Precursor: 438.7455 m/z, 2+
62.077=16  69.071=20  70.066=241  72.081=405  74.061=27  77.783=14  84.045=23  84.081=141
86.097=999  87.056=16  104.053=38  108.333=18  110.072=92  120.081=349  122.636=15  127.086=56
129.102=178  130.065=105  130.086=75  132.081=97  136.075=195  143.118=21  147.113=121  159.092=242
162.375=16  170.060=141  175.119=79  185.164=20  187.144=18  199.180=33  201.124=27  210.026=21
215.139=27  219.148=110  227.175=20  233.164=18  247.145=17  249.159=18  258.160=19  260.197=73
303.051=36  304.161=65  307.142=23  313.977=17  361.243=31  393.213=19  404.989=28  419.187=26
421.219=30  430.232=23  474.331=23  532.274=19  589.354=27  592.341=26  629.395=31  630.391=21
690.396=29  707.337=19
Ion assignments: y1 +K 147.113 | y2 +L 260.197 | y3 +T 361.243 | y4 +L 474.331 | y5 +D 589.354 | y6 +T 690.396 | y1-H2O 129.102 | y1-NH3 130.086 | precursor-NH3^2+ 430.232 | immonium T 74.061 | immonium K-NH3 84.081 | immonium L/I 86.097 | immonium W 159.092
Candidate peptides: {"WTDLTLK": "high"}
Chemical formula: C41H65N9O12; Precursor mass error: +1.3 ppm; Intensity explained: 43%; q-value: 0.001; Precursor neutral mass: 875.476 Da

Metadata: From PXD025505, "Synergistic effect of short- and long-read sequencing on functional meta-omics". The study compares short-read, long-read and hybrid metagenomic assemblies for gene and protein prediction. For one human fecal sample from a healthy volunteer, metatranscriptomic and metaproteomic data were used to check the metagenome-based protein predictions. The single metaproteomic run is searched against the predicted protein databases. Sample details: organism: human gut metagenome; material: feces; clinical group: healthy; extract: protein fraction from sequential DNA/RNA/protein extraction, in-gel tryptic digest. Protease: trypsin. Source instrument: Q Exactive HF.